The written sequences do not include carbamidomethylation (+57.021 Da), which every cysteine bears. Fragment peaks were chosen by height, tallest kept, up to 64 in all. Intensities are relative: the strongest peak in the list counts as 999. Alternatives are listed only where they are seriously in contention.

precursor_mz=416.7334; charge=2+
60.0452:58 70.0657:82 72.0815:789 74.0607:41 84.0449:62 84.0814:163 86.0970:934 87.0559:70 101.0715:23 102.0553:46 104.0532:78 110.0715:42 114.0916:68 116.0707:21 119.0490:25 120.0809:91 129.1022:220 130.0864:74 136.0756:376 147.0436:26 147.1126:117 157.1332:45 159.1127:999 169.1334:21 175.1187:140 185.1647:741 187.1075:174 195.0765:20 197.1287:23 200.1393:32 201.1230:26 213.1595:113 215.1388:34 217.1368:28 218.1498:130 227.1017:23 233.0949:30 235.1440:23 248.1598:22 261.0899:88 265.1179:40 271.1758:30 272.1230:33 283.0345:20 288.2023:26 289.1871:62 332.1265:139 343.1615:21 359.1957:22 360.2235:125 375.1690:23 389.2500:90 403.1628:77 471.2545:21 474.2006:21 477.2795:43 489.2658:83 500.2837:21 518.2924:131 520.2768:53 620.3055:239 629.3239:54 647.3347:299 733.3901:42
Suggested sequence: VIMEAAAK (confidence 99%)
Modifications: none
Calculated mass: 831.4524 Da
Error: -0.2 ppm
Matched intensity: 58%
Cleavages seen: 7 of 7
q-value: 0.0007
Order not shown by the fragments: none
Labelled peaks: Imm-L/I 86.0970, Imm-V 72.0815, a2 185.1647, y6 620.3055, y1-H2O 129.1022, Imm-K-NH3 84.0814, int MEA 332.1265, y2 218.1498, y4 360.2235, y1 147.1126, b2 213.1595, int ME 261.0899, y5 489.2658, Imm-M 104.0532, int MEAA 403.1628, y1-NH3 130.0864, y3 289.1871, Imm-E-H2O 84.0449, Imm-E 102.0553, y7 733.3901, int EAA 272.1230, y2-H2O 200.1393, y3-H2O 271.1758, int ME-CO 233.0949, y2-NH3 201.1230, int EAAA 343.1615, y5-H2O 471.2545

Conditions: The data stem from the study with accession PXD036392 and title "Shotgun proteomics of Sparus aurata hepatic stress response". The sample originates from Sparus aurata. Sample conditions: material: liver; trial: net handling; time: 45 days. The protease here was trypsin. The instrument was Q Exactive.